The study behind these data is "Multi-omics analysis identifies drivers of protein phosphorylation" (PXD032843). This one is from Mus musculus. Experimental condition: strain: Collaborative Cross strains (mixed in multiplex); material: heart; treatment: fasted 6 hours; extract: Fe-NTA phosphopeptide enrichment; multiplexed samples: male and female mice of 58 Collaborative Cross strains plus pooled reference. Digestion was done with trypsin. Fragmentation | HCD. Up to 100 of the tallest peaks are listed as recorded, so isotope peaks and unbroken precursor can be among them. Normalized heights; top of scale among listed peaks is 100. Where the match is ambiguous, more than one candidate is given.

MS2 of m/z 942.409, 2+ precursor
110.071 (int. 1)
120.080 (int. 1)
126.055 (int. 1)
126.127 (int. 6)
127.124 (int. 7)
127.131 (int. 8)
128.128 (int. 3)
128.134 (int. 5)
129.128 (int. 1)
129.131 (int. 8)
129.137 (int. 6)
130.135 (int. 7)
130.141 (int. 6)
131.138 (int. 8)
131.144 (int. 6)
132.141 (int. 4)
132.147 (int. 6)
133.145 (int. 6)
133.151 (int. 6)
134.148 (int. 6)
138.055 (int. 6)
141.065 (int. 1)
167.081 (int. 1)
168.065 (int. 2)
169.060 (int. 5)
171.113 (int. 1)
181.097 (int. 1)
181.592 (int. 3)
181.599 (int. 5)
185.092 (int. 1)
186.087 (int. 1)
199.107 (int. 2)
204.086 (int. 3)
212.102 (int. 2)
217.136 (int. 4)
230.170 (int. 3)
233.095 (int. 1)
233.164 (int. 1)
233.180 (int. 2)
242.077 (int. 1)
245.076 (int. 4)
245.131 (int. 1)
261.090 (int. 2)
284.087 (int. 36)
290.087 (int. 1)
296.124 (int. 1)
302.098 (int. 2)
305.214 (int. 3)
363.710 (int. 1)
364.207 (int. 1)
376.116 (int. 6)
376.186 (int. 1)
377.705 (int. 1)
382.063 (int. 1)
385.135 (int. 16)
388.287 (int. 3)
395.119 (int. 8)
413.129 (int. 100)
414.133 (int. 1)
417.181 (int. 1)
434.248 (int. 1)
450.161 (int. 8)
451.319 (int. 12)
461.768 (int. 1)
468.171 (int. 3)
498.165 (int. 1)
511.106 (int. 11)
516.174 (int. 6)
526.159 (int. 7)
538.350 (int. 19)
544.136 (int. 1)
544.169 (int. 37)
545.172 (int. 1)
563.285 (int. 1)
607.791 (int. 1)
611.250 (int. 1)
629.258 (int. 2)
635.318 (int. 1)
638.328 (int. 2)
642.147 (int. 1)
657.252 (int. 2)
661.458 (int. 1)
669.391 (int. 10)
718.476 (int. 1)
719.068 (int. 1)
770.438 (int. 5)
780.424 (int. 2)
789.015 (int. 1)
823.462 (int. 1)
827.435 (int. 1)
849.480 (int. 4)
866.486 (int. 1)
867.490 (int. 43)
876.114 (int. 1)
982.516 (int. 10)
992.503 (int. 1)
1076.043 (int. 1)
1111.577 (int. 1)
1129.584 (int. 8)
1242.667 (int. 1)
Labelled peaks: 451.319 is y1 +K(+304.21), 538.350 is y2 +S, 669.391 is y3 +M, 770.438 is y4 +T, 867.490 is y5 +P, 982.516 is y6 +D, 1129.584 is y7 +F, 1242.667 is y8 +I, 382.063 is b3 +(+42.01)-S(+79.97)GD, 511.106 is b4 +E, 642.147 is b5 +M, 849.480 is y5-H2O, 1111.577 is y7-H2O, 169.060 is b2-H3PO4, 284.087 is b3-H3PO4, 413.129 is b4-H3PO4, 544.169 is b5-H3PO4, 657.252 is b6-H3PO4, 171.113 is PT-CO internal, 181.097 is PT-H2O internal, 199.107 is PT internal, 217.136 is MI-CO internal, 233.095 is TM internal, 245.076 is DE internal, 245.131 is MI internal, 261.090 is EM internal, 302.098 is GDE internal, 376.116 is DEM internal, 376.186 is IFD internal, 417.181 is PTMS internal, 120.080 is imm. F, 305.214 is whole tag, 126.127 is tag reporter, 127.124 is tag reporter, 127.131 is tag reporter, 128.128 is tag reporter, 128.134 is tag reporter, 129.128 is tag reporter, 129.131 is tag reporter, 129.137 is tag reporter, 130.135 is tag reporter, 130.141 is tag reporter, 131.138 is tag reporter, 131.144 is tag reporter, 132.141 is tag reporter, 132.147 is tag reporter, 133.145 is tag reporter, 133.151 is tag reporter, 134.148 is tag reporter, 414.133 is b4-H3PO4 isotope, 545.172 is b5-H3PO4 isotope
Proposed peptide: (+42.01)-S(+79.97)GDEMIFDPTMSK(+304.21)
Estimated probability: 99%
Molecular formula: C71[13C]7H124N15[15N]2O30PS2; Matched intensity: 80%; Cleavages seen: 10 of 12; Protein match: Eukaryotic translation initiation factor 2 subunit 2 (Eif2s2, Q99L45); Neutral mass: 1882.803 Da; Residues the ladder does not order: S1-D3